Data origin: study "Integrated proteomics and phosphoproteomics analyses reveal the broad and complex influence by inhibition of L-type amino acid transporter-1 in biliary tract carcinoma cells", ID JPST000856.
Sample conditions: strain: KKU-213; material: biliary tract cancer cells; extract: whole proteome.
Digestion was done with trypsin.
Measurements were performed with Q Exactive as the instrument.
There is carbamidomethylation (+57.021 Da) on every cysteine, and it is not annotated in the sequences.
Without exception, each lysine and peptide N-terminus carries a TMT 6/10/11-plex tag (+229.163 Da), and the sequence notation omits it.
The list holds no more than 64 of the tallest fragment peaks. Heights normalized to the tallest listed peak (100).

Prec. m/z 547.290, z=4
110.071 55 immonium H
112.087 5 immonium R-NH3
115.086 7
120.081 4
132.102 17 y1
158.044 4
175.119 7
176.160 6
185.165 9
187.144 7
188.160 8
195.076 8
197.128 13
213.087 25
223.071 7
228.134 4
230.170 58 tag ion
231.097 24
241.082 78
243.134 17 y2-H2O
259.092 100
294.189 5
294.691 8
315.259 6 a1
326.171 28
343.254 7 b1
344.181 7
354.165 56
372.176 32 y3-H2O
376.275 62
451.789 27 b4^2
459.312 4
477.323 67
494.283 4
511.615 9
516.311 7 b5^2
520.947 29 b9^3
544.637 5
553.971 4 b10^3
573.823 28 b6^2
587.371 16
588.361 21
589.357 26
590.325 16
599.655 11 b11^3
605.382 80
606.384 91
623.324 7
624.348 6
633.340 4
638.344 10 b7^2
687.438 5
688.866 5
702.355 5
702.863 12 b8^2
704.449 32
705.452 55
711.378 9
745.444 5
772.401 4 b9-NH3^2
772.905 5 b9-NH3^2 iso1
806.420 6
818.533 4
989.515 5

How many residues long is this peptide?
Its length is 14 residues.

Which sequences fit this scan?
* LKSDEDEERVHEEL (firm)

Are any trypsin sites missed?
2 altogether: after K2 and R9.

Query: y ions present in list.
y1.